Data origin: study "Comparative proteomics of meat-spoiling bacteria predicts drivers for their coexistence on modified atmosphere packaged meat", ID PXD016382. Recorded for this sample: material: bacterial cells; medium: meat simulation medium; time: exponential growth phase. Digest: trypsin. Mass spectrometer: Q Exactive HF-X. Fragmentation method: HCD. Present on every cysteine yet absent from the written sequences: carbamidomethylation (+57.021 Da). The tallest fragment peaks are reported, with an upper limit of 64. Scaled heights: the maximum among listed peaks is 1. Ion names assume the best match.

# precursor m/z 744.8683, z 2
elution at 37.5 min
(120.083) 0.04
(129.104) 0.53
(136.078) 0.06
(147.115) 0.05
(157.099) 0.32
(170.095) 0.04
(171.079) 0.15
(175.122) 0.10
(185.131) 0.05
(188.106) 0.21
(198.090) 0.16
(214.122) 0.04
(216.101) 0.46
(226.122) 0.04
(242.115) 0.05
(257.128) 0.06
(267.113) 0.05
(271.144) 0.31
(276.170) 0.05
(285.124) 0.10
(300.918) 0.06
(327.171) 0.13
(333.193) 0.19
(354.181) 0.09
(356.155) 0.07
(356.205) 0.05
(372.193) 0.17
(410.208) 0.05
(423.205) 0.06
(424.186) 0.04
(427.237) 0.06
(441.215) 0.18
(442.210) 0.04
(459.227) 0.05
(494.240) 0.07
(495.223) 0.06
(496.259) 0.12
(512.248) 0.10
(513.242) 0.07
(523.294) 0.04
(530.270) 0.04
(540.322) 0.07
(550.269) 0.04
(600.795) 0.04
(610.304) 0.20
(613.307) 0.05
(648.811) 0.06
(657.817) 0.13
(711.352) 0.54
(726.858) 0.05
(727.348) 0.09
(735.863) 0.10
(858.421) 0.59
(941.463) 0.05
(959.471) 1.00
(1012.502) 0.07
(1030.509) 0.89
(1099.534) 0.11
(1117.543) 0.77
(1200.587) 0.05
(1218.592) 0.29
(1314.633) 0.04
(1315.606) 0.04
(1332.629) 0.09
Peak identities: 120.083 imm(F); 129.104 a(2); 136.078 imm(Y); 157.099 b(2); 175.122 y(1); 188.106 int(NT-CO); 198.090 int(NT-H2O); 214.122 int(VN); 216.101 int(NT); 271.144 b(3); 276.170 y(2); 333.193 y(3); 354.181 b(4)-H2O; 372.193 b(4); 441.215 b(5)-H2O; 459.227 b(5); 496.259 y(4); 512.248 b(6)-H2O; 513.242 b(6)-NH3; 530.270 b(6); 550.269 y(10)-H2O(2+); 600.795 y(11)-H2O(2+); 610.304 y(5); 613.307 b(7)-H2O; 657.817 y(12)-H2O(2+); 711.352 y(6); 735.863 precursor-H2O(2+); 858.421 y(7); 941.463 y(8)-H2O; 959.471 y(8); 1012.502 y(9)-H2O; 1030.509 y(9); 1099.534 y(10)-H2O; 1117.543 y(10); 1200.587 y(11)-H2O; 1218.592 y(11); 1314.633 y(12)-H2O; 1315.606 y(12)-NH3; 1332.629 y(12)
Proposed sequence: GVNTSATFTNYGTR, near certain, 99%
Error: +14.5 ppm | Matched intensity: 84% | Bond coverage: 12 of 13 | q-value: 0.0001 | Protein match: Uncharacterized protein (BTBSAS_20258, A0A2X0QQY7) | Position in protein: 38-51 | Taxon: Brochothrix thermosphacta | Measured neutral mass: 1487.722 Da | Stretches of unproven order: G1-V2